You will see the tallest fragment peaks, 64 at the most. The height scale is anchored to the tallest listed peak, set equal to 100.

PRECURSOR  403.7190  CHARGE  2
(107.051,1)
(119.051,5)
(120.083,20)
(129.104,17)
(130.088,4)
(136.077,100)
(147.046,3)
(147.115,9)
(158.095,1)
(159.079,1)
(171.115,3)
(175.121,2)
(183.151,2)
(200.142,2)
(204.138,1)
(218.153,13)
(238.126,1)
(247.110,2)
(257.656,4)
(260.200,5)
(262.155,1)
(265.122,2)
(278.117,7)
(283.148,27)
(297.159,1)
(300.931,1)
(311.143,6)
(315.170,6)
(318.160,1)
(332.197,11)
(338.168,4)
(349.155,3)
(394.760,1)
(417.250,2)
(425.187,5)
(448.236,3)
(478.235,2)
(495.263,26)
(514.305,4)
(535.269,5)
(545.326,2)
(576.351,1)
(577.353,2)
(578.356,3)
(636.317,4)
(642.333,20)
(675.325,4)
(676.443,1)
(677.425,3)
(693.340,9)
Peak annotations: 175.121 y1 +R | 262.155 y2 +S | 448.236 y3 +W | 535.269 y4 +S | 636.317 y5 +T | 693.340 y6 +G | 171.115 b2 +LG | 158.095 y1-NH3 | 675.325 y6-H2O | 338.168 y6-H2O 2+
Possible sequences:
- LGTSWSR (confidence 90%)
Mods: none
Molecular formula: C35H55N11O11
Calculated monoisotopic mass: 805.4083 Da
Precursor mass error: +18.8 ppm
Matched intensity: 10%
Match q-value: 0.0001
Neutral mass: 805.423 Da
Residues the ladder does not order: none

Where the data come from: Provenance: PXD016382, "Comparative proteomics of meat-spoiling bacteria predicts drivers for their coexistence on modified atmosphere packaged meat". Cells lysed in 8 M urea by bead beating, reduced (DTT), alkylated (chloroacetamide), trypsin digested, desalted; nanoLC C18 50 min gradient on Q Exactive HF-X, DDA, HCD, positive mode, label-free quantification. Experimental condition: material: bacterial cells; medium: meat simulation medium; time: exponential growth phase. enzyme=trypsin. Mass spectrometer Q Exactive HF-X, fragmentation HCD.